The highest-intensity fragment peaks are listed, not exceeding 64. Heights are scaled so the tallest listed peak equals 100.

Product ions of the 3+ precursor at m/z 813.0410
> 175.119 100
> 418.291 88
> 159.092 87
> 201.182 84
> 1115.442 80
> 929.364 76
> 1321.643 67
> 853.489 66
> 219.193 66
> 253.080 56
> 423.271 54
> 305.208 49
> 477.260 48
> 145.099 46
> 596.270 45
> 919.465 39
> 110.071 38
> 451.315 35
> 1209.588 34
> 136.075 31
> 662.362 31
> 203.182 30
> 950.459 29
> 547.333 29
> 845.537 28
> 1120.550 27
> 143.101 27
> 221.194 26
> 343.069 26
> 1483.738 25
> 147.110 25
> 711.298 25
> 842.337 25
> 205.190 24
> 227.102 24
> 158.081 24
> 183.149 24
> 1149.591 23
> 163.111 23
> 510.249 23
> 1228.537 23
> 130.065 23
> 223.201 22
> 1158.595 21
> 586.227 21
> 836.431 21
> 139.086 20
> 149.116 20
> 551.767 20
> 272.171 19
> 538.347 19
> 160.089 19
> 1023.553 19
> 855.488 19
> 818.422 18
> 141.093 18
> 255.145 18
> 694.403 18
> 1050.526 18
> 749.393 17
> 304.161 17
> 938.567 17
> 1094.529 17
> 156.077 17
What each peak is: 136.075 imm(Y) | 159.092 imm(W) | 175.119 y1+ | 304.161 y2+ | 418.291 b1+ | 547.333 b2+ | 596.270 y4+ | 662.362 b3+ | 711.298 y5+ | 749.393 b4+ | 818.422 b5-H2O+ | 836.431 b5+ | 842.337 y6+ | 929.364 y7+ | 950.459 b6+ | 1115.442 y8+ | 1120.550 b8-H2O+ | 1209.588 b9+ | 1228.537 y9+
Potential peptides:
1. (itraq8)-LEDSSNSTAIWSMDEYER 99%
PTMs: an iTRAQ 8-plex tag on the N-terminus
Elemental formula: C96[13C]7H157N26[15N]O39S
Calculated mass: 2436.1058 Da
Share of listed intensity explained: 37%
Bonds covered: 14 of 17
Protein's organism: Penaeus vannamei
Residues the ladder does not order: S7-A9, E15-Y16

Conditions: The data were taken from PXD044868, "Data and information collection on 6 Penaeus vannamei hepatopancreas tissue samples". Taxonomy: Penaeus vannamei. Sample conditions: material: hepatopancreas; treatment: white spot syndrome virus infection; time: 12 h post infection. The sample was digested using trypsin. What were the spectra measured on? Q Exactive HF.